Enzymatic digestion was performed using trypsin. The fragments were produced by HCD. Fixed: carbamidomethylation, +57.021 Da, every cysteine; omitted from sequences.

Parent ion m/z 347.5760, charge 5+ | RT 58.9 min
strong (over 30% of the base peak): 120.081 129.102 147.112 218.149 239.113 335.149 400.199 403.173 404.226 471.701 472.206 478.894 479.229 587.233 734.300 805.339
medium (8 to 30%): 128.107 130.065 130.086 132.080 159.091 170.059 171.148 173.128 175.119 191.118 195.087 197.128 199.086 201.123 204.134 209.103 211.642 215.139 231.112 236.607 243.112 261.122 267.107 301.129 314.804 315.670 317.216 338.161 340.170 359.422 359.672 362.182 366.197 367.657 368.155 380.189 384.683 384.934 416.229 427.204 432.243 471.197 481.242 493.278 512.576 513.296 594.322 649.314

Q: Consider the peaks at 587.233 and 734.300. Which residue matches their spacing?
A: Between the peaks lies a gap of 147.067, matching phenylalanine (F), for which the residue mass is 147.068.

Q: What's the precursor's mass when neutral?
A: M = (m/z − 1.00728) × 5 = 1732.844 Da.

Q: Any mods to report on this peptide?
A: None to report.

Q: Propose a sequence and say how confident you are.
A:
1. VVTHELIHAFDHCR: 99%

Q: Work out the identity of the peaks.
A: 175.119 y1 +R | 335.149 y2 +C | 472.206 y3 +H | 236.607 y3²⁺ | 587.233 y4 +D | 734.300 y5 +F | 367.657 y5²⁺ | 805.339 y6 +A | 403.173 y6²⁺ | 471.701 y7²⁺ +H | 314.804 y7³⁺ | 649.314 y10²⁺ +ELI | 478.894 y11³⁺ +H | 512.576 y12³⁺ +T | 171.148 a2 | 362.182 internal-HEL-H2O | 368.155 internal-THE | 380.189 internal-HEL | 471.197 internal-HAFD | 481.242 internal-THEL | 493.278 internal-HELI | 120.081 Imm-F | 479.229 y11³⁺+i

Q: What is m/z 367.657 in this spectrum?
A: It is y5²⁺ at m/z 367.657: the last 5 residues (FDHCR), charge 2+.